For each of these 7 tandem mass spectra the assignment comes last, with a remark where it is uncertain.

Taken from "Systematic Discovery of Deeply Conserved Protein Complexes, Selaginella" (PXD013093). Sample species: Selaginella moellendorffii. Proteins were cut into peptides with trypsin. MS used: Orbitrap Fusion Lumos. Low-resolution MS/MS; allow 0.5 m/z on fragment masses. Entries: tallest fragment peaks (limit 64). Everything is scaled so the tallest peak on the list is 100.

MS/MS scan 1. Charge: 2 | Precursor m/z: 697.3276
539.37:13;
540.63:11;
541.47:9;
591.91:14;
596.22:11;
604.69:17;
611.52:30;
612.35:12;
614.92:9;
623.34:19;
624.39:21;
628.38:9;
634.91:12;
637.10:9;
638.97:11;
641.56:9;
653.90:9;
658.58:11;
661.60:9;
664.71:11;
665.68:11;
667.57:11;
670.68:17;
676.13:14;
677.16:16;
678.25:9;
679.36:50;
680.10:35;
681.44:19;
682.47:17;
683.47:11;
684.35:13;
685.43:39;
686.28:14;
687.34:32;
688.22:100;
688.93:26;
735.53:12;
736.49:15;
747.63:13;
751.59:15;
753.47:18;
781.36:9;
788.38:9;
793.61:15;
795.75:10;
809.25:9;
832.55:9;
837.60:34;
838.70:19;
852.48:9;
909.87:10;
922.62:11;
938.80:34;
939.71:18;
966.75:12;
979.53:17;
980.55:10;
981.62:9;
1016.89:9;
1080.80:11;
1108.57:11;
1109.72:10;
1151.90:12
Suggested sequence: ELANETIEEW[Dioxidation]K
Certainty: probable, 85%
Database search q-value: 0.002; Order taken from the database: E1-E5, E8-K11
Ion assignments:
b(5)-H2O+	539.37
y(4)+	623.34
parent-H2O++	688.22
y(5)+	736.49
b(7)-H2O+	753.47
y(6)+	837.60
y(6)+ isotope	838.70

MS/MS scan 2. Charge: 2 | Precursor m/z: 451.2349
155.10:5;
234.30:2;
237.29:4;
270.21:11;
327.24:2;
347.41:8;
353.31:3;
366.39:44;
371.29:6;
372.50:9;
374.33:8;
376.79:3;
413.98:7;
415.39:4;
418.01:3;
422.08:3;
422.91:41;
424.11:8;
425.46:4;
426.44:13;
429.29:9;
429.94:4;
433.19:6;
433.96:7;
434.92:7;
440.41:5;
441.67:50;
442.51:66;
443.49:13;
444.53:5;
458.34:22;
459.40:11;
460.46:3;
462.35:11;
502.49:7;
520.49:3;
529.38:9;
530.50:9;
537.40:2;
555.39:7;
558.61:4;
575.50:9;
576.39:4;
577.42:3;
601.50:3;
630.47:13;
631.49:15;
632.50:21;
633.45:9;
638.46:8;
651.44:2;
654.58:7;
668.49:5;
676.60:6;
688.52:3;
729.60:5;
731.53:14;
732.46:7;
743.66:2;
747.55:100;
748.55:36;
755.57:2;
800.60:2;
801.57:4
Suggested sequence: GPN[Deamidated]GLDLSK
Certainty: secure, 99%
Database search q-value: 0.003; Taxon: Selaginella moellendorffii; Order taken from the database: none
Ion assignments:
y(2)+	234.30
b(3)+	270.21
b(4)+	327.24
y(3)+	347.41
y(7)++	374.33
y(8)++	422.91
b(5)+	440.41
parent-H2O++	442.51
y(4)+	462.35
b(6)-H2O+	537.40
b(6)+	555.39
y(5)+	575.50
y(5)+ isotope	576.39
y(6)+	632.50
y(6)+ isotope	633.45
b(7)-NH3+	651.44
b(7)+	668.49
y(7)-H2O+	729.60
y(7)+	747.55
y(7)+ isotope	748.55
b(8)+	755.57

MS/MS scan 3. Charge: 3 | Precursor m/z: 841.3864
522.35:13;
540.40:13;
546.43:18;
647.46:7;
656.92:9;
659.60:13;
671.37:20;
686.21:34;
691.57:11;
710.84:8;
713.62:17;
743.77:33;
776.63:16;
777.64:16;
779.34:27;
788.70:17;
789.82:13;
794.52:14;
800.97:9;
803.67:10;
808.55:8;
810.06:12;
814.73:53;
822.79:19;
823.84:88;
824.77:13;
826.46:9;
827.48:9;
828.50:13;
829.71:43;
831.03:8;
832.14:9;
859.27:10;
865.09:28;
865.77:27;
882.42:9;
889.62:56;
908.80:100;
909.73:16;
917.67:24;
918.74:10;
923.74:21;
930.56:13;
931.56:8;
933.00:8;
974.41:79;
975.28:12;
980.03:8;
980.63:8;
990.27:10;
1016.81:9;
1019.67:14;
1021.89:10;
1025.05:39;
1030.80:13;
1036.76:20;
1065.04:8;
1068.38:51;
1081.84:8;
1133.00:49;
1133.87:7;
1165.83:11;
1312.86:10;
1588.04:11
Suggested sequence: EEESTMSTAADPEKVEELTSNPK
Certainty: secure, 99%
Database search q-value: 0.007; Taxon: Selaginella moellendorffii; Order taken from the database: S4-T5, P12-K14, T19-K23
Ion assignments:
y(5)+	546.43
y(6)+	659.60
y(12)++	686.21
y(13)++	743.77
y(14)++	779.34
y(7)+	788.70
b(7)+	794.52
b(15)++	803.67
y(15)++	814.73
b(16)-H2O++	859.27
y(16)++	865.09
y(17)++	908.80
y(8)+	917.67
y(8)+ isotope	918.74
b(17)-H2O++	923.74
y(18)++	974.41
y(9)+	1016.81
b(19)-H2O++	1030.80
y(20)++	1068.38
y(21)++	1133.00

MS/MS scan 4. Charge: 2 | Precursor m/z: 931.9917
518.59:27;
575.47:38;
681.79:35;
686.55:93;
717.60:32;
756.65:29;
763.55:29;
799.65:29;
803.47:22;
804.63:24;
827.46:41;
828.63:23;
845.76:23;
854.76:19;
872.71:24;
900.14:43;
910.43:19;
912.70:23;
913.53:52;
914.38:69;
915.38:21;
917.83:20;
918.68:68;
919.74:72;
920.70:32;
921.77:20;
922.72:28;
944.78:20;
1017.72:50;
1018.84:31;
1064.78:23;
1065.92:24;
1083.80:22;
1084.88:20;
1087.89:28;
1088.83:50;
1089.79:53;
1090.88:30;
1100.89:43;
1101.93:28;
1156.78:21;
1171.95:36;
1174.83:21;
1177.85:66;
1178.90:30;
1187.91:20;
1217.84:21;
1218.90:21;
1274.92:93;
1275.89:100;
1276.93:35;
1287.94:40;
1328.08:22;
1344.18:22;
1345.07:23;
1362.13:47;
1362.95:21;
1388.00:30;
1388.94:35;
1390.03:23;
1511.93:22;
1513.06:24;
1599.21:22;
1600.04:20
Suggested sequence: W[Dioxidation]AM[Oxidation]VGVAGMLIPEVLTK
Certainty: outside chance, 35%
Ion assignments:
b(5)-H2O+	575.47
y(6)+	686.55
b(7)+	763.55
y(7)+	799.65
y(8)+	912.70
b(10)+	1064.78
y(10)-NH3+	1083.80
y(10)+	1100.89
y(10)+ isotope	1101.93
y(11)+	1171.95
b(11)+	1177.85
b(11)+ isotope	1178.90
b(12)+	1274.92
y(13)+	1328.08

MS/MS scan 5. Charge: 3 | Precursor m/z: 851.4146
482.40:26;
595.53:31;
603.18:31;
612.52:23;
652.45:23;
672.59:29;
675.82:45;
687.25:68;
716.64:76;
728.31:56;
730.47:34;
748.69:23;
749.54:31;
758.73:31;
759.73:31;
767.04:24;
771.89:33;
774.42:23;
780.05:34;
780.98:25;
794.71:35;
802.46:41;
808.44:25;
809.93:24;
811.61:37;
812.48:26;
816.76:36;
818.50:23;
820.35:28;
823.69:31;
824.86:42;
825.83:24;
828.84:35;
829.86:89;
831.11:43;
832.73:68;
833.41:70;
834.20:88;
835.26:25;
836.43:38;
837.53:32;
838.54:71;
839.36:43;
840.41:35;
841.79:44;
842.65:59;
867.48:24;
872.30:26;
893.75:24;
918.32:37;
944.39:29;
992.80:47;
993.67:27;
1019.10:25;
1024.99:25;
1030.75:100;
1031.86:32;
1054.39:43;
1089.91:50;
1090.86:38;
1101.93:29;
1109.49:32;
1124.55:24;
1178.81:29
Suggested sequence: EGFPSEFVVDAPADPYLNDALQR picked at isotope +2
Certainty: uncertain, 55%
Ion assignments:
y(12)++	687.25
y(6)+	716.64
b(15)++ or y(14)++	780.05
b(7)+	794.71
y(15)++ or y(7)+	829.86
b(8)+	893.75
b(17)++	918.32
y(8)+ or b(9)+	992.80
y(9)+	1089.91
y(9)+ isotope	1090.86
y(20)++	1109.49
b(11)+	1178.81

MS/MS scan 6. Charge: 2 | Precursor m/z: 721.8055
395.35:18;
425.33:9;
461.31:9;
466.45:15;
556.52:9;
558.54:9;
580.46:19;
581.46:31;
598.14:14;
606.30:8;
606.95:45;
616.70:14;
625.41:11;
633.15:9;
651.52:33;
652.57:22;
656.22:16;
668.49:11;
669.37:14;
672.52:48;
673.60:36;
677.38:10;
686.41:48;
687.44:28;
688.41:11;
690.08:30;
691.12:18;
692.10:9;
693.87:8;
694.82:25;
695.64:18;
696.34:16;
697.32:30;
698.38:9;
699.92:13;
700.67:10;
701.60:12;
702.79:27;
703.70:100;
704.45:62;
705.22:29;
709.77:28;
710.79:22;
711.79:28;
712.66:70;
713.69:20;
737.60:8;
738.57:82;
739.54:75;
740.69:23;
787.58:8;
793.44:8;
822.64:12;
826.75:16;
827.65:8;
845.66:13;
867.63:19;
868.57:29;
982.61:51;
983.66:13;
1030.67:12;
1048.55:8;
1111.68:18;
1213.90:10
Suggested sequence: ETTEN[Deamidated]ESANAGYR
Certainty: probable, 85%
Could also be: ETTENESAN[Deamidated]AGYR, outside chance, 10%
Taxon: Selaginella moellendorffii; Order taken from the database: E1-T2, G11-R13
Ion assignments (best match):
y(3)+	395.35
b(4)+	461.31
y(4)+	466.45
y(10)++	556.52
y(5)+	580.46
y(11)++	606.95
y(6)+	651.52
parent-H2O++	712.66
y(7)+	738.57
y(8)+	867.63
y(9)+	982.61
y(9)+ isotope	983.66
b(10)+	1048.55
y(10)+	1111.68

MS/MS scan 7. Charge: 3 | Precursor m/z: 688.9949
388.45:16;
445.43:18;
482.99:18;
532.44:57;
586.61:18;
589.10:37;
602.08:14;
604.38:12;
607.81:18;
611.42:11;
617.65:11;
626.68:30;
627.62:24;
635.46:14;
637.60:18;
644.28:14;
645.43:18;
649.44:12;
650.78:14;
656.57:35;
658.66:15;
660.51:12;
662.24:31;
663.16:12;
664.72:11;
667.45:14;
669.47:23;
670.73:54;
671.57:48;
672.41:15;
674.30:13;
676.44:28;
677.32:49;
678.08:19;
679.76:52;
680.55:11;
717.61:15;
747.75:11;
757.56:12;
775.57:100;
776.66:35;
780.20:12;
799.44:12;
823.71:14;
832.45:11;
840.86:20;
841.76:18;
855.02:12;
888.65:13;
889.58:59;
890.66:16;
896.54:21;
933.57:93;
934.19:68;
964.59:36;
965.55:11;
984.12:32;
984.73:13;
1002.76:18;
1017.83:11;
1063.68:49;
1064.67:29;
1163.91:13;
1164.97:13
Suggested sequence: M[Oxidation]DADLW[Dioxidation]ALVLNPENPYR
Certainty: outside chance, 35%
Ion assignments:
y(6)++	388.45
y(7)++	445.43
b(8)++	482.99
b(9)++	532.44
b(10)++	589.10
y(5)-H2O+	660.51
y(6)-H2O+	757.56
y(6)+	775.57
y(6)+ isotope	776.66
y(7)+	889.58
y(7)+ isotope	890.66
b(8)+	964.59
b(8)+ isotope	965.55
y(8)+	1002.76
b(9)+	1063.68
b(9)+ isotope	1064.67